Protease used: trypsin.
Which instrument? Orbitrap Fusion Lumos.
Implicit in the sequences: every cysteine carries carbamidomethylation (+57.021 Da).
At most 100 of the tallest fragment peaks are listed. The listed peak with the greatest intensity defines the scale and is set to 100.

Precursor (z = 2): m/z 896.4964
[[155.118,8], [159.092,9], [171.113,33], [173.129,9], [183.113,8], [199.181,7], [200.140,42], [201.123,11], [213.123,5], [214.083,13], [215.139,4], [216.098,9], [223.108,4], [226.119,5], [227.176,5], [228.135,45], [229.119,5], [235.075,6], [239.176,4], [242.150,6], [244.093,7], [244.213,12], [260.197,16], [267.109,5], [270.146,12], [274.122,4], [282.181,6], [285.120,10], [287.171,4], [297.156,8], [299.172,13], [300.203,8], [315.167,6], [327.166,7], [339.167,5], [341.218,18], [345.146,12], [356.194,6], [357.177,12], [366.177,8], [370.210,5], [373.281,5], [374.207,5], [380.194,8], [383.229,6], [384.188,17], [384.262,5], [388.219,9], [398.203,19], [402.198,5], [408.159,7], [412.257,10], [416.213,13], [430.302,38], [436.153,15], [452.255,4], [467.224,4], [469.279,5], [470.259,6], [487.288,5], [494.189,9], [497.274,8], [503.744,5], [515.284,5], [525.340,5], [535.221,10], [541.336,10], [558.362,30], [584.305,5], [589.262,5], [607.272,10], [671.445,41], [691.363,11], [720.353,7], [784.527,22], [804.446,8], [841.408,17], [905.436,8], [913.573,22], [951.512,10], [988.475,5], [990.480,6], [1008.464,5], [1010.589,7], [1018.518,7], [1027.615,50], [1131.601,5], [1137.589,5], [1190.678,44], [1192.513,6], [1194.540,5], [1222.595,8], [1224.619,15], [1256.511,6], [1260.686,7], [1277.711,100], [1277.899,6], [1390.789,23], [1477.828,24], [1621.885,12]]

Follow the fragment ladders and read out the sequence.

With m/z 896.4964 and charge 2+, the precursor has a neutral mass of 1790.978 Da.

The y series goes from the C-terminus, and its starting value is water plus a proton (19.018):
y2 260.197: +241.179 = a gap that fits K + L/I (order open)
y3 373.281: +113.084 = L/I
y4 430.302: +57.021 = G
y5 558.362: +128.060 = Q
y6 671.445: +113.083 = L/I
y7 784.527: +113.082 = L/I
y8 913.573: +129.046 = E
y9 1027.615: +114.042 = N
y10 1190.678: +163.063 = Y
y11 1277.711: +87.033 = S
y12 1390.789: +113.078 = L/I
y13 1477.828: +87.039 = S
y15 1621.885: +144.057 = a gap that fits G + S (order open)
Gap from the last y ion to MH+: 170.10 = a gap that fits A + V, or G + L/I (order open)

Starting from a proton (1.007), the b series reads from the N-terminus:
b2 171.113: +170.106 = a gap that fits A + V, or G + L/I (order open)
b3 228.135: +57.022 = G
b4 315.167: +87.032 = S
b5 402.198: +87.031 = S
b6 515.284: +113.086 = L/I
b? 1008.464: +493.180 = a gap, not read here

Partial sequence: [gap 170.106]GSSLSYNELLQGL[gap 241.179]. I and L are not distinguished.

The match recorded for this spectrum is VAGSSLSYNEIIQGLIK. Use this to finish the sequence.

- VA: calculated 170.106, observed 170.106
- IK: calculated 241.179, observed 241.179
The peptide's calculated mass is 1790.978 Da.

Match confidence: 99%
Fragment assignments: 260.197: y2; 373.281: y3; 430.302: y4; 558.362: y5; 671.445: y6; 784.527: y7; 913.573: y8; 1027.615: y9; 1190.678: y10; 1277.711: y11; 1390.789: y12; 1477.828: y13; 1621.885: y15; 171.113: b2; 228.135: b3; 315.167: b4; 402.198: b5; 515.284: b6; 1008.464: b10; 541.336: y5-NH3; 1010.589: y9-NH3; 1260.686: y11-NH3; 297.156: b4-H2O; 384.188: b5-H2O; 497.274: b6-H2O; 584.305: b7-H2O; 200.140: a3; 287.171: a4; 487.288: a6; 173.129: SL-CO internal; 183.113: SL-H2O internal; 199.181: II-CO internal; 201.123: SL internal; 216.098: AGS internal; 227.176: II internal; 242.150: IQ internal; 244.093: NE internal; 299.172: IQG internal; 339.167: NEI-H2O internal; 357.177: NEI internal; 412.257: IIQG internal; 470.259: NEII internal; 494.189: SYNE internal